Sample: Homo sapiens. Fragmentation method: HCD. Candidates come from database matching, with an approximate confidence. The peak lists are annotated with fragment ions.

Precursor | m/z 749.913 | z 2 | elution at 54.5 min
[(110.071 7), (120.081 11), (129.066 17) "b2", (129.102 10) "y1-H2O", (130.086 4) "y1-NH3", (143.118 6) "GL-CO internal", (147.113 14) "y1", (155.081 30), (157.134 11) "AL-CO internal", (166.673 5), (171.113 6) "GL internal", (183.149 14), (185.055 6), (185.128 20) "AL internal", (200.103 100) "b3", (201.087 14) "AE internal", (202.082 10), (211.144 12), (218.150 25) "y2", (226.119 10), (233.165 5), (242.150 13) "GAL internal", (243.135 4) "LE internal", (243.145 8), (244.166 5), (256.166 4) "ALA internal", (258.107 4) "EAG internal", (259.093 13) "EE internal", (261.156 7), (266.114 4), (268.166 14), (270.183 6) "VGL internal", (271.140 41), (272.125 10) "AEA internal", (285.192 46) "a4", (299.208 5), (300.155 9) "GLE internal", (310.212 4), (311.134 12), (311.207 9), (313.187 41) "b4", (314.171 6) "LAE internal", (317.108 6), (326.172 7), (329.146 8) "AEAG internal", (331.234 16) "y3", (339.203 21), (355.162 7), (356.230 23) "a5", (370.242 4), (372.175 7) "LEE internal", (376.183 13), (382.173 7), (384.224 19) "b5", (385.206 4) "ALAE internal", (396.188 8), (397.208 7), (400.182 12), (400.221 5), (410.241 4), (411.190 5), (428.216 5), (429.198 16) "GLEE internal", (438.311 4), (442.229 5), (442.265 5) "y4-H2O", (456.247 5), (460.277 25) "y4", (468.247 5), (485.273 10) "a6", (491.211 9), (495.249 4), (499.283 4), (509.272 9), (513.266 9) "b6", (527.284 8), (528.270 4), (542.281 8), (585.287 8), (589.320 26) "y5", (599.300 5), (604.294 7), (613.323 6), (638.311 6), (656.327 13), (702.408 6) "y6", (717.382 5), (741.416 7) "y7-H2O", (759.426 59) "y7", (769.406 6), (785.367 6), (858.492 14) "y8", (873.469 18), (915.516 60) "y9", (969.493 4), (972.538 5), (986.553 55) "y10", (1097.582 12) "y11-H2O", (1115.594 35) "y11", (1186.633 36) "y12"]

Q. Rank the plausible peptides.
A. AGALAEAGVGLEEIAK
Assignment confidence: confident

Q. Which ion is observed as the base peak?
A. m/z 200.103 = b3; the first 3 residues (AGA), charge 1+.

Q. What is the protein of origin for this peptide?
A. Triokinase/FMN cyclase (TKFC, Q3LXA3), residues 164 to 179.

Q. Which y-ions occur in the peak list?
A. y1, y2, y3, y4, y5, y6, y7, y8, y9, y10, y11 and y12.